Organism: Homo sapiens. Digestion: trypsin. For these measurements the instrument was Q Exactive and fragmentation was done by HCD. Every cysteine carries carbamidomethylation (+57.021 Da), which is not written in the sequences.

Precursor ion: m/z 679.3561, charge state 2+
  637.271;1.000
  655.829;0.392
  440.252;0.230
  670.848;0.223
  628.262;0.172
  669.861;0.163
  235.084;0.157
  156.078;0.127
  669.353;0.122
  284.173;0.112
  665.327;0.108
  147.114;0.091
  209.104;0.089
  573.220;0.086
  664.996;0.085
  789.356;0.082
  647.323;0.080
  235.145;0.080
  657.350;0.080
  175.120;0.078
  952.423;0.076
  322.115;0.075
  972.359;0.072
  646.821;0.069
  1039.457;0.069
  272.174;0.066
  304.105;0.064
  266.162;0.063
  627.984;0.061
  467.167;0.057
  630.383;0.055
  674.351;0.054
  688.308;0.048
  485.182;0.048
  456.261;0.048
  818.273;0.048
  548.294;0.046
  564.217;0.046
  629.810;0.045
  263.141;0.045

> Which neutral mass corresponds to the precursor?
(m/z − 1.00728) × 2 = 1356.698 Da.

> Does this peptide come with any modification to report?
No reportable modification.

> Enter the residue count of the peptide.
11 residues long.

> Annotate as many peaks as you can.
y1 (175.120), a2 (235.145), b2 (263.141), y2 (272.174), y7²⁺ (440.252), y9²⁺ (548.294), p-NH3²⁺ (670.848)

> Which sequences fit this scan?
#1 VYTDVNTHRPR, probability 99%

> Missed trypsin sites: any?
Missed cleavages: none.

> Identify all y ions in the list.
y1, y2, y7 and y9.

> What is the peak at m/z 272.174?
m/z 272.174, ion y2, the last 2 residues (PR), charge 1+.

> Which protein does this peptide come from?
Casein kinase II subunit alpha (CSNK2A1, P68400), residues 11 to 21; number of other genes with the same peptide: 1.